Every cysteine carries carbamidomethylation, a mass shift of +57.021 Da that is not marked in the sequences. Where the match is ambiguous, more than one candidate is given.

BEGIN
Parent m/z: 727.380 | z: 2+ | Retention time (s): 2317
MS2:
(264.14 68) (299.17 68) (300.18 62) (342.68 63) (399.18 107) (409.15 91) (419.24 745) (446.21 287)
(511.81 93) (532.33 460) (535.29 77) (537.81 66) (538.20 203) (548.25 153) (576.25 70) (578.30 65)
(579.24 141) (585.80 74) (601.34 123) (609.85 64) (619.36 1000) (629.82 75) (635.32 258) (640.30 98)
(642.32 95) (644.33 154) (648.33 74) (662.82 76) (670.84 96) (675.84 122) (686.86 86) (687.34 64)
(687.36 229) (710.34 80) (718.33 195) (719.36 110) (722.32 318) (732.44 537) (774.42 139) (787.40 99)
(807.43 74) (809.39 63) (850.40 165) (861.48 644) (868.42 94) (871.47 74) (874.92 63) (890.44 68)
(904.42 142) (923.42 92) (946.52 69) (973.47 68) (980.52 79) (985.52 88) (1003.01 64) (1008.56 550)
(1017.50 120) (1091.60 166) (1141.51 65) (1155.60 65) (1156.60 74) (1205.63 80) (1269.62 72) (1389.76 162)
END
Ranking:
1. IANM[Oxidation]FELSLPFR: 99%
Backbone bonds with an ion: 9 of 11
Protein: Dedicator of cytokinesis protein 7 (Dock7, Q8R1A4)
Protein positions: 1169-1180
Species: Mus musculus
Precursor neutral mass: 1452.745 Da
Order not fixed by the main ion series: P10-R12
Ion assignments: b3 299.17 | int NM[Oxidation]F 409.15 | y3 419.24 | b4 446.21 | y4 532.33 | int NM[Oxidation]FE 538.20 | b5-NH3 576.25 | y9^2 578.30 | y5-H2O 601.34 | y5 619.36 | y10^2 635.32 | y11^2 670.84 | b6 722.32 | y6 732.44 | y7 861.48 | b8-H2O 904.42 | y8 1008.56 | b9-H2O 1017.50 | y9 1155.60 | y9 M+1 1156.60 | y10-CH4SO 1205.63 | y10 1269.62

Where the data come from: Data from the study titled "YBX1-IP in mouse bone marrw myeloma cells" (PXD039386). The analysed material came from Mus musculus. The sample: material: bone marrow myeloma cells; treatment: immunoprecipitation with anti-YBX1 antibody; extract: YBX1 immunoprecipitate, in-gel trypsin digest. Cleaved with trypsin. Fragment spectra were generated by CID and measured on Q Exactive HF.